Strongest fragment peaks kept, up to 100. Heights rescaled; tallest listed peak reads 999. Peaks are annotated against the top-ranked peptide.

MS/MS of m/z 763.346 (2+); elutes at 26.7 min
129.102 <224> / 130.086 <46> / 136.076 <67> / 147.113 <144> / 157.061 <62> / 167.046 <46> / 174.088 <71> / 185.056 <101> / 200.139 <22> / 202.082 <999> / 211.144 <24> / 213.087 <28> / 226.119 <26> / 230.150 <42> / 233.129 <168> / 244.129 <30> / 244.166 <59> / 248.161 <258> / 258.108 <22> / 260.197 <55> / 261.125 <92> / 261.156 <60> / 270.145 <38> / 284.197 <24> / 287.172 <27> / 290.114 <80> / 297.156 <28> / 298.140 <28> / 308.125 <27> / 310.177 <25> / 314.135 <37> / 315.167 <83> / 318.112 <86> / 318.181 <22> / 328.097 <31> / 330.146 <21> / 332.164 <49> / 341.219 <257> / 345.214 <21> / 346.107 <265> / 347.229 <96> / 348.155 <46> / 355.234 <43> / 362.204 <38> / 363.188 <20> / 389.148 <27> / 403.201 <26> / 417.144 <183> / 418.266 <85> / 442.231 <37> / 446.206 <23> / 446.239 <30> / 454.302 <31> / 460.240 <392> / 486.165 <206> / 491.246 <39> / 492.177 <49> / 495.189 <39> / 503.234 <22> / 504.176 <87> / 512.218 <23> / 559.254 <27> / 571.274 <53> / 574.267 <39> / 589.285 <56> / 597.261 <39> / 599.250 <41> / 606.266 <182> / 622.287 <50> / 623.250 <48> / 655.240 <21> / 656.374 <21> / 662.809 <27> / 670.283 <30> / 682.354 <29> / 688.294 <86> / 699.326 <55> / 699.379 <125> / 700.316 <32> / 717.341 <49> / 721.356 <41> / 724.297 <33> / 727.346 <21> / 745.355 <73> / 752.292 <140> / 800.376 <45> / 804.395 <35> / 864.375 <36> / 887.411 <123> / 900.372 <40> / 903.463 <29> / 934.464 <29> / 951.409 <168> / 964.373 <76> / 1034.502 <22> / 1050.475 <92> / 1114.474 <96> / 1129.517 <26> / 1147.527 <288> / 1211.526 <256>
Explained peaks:
* 147.113 = y1 +K
* 248.161 = y2 +T
* 363.188 = y3 +D
* 460.240 = y4 +P
* 589.285 = y5 +E
* 717.341 = y6 +Q
* 864.375 = y7 +M[Oxidation]
* 951.409 = y8 +S
* 1114.474 = y9 +Y
* 1211.526 = y10 +P
* 606.266 = y10 2+
* 662.809 = y11 2+ +L
* 202.082 = b2 +SN
* 315.167 = b3 +L
* 129.102 = y1-H2O
* 130.086 = y1-NH3
* 230.150 = y2-H2O
* 442.231 = y4-H2O
* 571.274 = y5-H2O
* 699.326 = y6-H2O
* 700.316 = y6-NH3
* 800.376 = y7-CH4SO
* 887.411 = y8-CH4SO
* 1050.475 = y9-CH4SO
* 1147.527 = y10-CH4SO
* 574.267 = y10-CH4SO 2+
* 597.261 = y10-H2O 2+
* 185.056 = b2-NH3
* 297.156 = b3-H2O
* 298.140 = b3-NH3
* 745.355 = b7-CH4SO
* 174.088 = a2
* 287.172 = a3
* 211.144 = int LP
* 213.087 = int PD
* 233.129 = int PY-CO
* 258.108 = int QE
* 261.125 = int PY
* 314.135 = int PDT
* 330.146 = int PYS-H2O
* 348.155 = int PYS
* 492.177 = int SM[Oxidation]QE
* 495.189 = int PYSM[Oxidation]
* 623.250 = int PYSM[Oxidation]Q
* 752.292 = int PYSM[Oxidation]QE
* 136.076 = immonium Y
Sequence: SNLPYSM[Oxidation]QEPDTK, 99%
Chemical formula: C64H100N16O25S; Theoretical neutral mass: 1524.6766 Da; Backbone bonds with an ion: 11 of 12; Species: Homo sapiens; Measured neutral mass: 1524.677 Da; Stretches of unproven order: S1-N2

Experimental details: Sample: Homo sapiens. Experimental condition: clinical group: histologically normal; time: adult; material: CD4+ T cells; extract: basic reversed-phase peptide fractionation; method: basic reversed-phase fractionation, LTQ Orbitrap Elite; fraction: 18. Which fragmentation method? HCD.